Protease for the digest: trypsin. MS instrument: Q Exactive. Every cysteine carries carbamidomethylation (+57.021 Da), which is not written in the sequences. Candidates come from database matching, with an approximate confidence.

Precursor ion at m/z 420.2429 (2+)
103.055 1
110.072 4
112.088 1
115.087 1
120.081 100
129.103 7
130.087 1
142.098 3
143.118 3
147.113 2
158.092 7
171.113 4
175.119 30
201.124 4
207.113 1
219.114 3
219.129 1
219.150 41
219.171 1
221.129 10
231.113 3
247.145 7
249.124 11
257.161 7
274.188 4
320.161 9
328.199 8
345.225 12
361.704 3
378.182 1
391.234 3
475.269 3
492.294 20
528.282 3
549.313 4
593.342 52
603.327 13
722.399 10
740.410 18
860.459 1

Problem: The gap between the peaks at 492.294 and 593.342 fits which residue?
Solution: Taking the difference yields 101.048, in agreement with threonine (T), residue mass 101.048.

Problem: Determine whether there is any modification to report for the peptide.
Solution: No, there is none to report.

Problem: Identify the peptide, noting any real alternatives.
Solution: VFTFAVR
Certainty: near certain
Runners-up: n/a

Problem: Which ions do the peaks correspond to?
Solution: imm. R-NH3 112.09, imm. F 120.08, int(AV-CO) 143.12, y1-NH3 158.09, int(AV) 171.11, y1 175.12, int(FA) 219.11, a2 219.15, int(FT-CO) 221.13, int(FT-H2O) 231.11, b2 247.15, int(FT) 249.12, y2-NH3 257.16, y2 274.19, int(TFA) 320.16, y3-NH3 328.20, y3 345.23, y6-H2O^2 361.70, y4-NH3 475.27, y4 492.29, y5 593.34, y6-H2O 722.40, y6 740.41

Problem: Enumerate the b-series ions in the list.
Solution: b2.

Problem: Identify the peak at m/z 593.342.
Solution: Peak at m/z 593.342, assigned y5: the last 5 residues (TFAVR), charge 1+.